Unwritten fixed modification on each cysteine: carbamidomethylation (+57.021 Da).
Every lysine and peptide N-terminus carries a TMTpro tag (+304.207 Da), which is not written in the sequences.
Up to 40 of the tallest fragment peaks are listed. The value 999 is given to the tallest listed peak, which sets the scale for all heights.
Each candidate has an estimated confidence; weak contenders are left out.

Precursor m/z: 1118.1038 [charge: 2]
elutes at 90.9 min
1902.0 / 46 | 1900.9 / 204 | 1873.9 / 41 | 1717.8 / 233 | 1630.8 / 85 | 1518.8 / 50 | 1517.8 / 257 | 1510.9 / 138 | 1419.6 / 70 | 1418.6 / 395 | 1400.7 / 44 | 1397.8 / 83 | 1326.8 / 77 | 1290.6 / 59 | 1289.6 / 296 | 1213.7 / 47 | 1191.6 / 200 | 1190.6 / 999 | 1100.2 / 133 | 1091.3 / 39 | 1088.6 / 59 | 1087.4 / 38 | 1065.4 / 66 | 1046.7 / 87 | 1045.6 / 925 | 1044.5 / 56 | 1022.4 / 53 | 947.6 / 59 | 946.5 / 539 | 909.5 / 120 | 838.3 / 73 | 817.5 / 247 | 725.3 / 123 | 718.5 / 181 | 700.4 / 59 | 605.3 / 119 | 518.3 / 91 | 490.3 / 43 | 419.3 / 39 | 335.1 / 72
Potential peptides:
1) GGVSLVEVPALAISSTDCR: 99%
Calculated mass: 2234.1901 Da
Precursor error: +1.3 ppm
Share of listed intensity explained: 94%
Cleavages seen: 13 of 18
Taxon: Streptomyces formicae
Neutral mass: 2234.193 Da
Residues whose order the peaks leave open: P9-A10, S14-D17, C18-R19
Fragment annotation:
335.1,y2
725.3,y6
838.3,y7
909.5,y8
1022.4,y9
1190.6,y11
1289.6,y12
1418.6,y13
1517.8,y14
1630.8,y15
1717.8,y16
1873.9,y18
419.3,b2
518.3,b3
605.3,b4
718.5,b5
817.5,b6
946.5,b7
1045.6,b8
1213.7,b10
1326.8,b11
1397.8,b12
1510.9,b13
1900.9,b17
1400.7,y13-H2O
700.4,b5-H2O
490.3,a3
947.6,b7 M+1
1046.7,b8 M+1
1191.6,y11 M+1
1290.6,y12 M+1
1419.6,y13 M+1
1518.8,y14 M+1
1902.0,b17 M+1

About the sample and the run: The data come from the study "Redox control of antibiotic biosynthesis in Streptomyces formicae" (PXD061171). Sample species: Streptomyces formicae. Experimental condition: material: whole-cell biomass; medium: SFM agar; time: 5 days growth. The sample was digested using trypsin. Instrument = Orbitrap Eclipse; fragmentation = CID. Low-resolution MS/MS; allow 0.5 m/z on fragment masses.